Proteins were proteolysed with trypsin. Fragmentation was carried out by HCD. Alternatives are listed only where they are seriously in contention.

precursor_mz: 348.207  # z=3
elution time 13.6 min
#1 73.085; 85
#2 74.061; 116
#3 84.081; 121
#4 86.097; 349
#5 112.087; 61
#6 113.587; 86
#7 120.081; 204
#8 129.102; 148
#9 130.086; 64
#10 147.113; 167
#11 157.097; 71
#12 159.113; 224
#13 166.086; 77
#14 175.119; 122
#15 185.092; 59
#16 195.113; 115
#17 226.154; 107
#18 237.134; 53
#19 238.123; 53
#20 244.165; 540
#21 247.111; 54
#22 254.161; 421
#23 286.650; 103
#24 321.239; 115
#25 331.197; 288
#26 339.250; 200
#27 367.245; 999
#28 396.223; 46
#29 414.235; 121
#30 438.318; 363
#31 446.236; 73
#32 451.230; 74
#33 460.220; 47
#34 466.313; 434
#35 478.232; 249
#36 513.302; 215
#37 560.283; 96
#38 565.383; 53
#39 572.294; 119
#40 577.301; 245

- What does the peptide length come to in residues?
  Residues: 9.

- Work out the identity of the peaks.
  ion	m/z
y1^2	74.061
K-17 immonium	84.081
L/I immonium	86.097
R-17 immonium	112.087
y1-18	129.102
y1-17	130.086
y1	147.113
y3-18^2	157.097
b3-18^2	175.119
int(SP)	185.092
y2-18	226.154
b2-17	237.134
y2	244.165
int(VM(ox))	247.111
b2	254.161
y3	331.197
a3	339.250
b3	367.245
y4-64	414.235
a4	438.318
y4-18	460.220
b4	466.313
y4	478.232
y5-64	513.302
b5	565.383
y5	577.301

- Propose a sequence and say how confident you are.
  RPLVVM(ox)SPK
Est. probability: 0.99

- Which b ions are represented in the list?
  b2, b3, b4 and b5.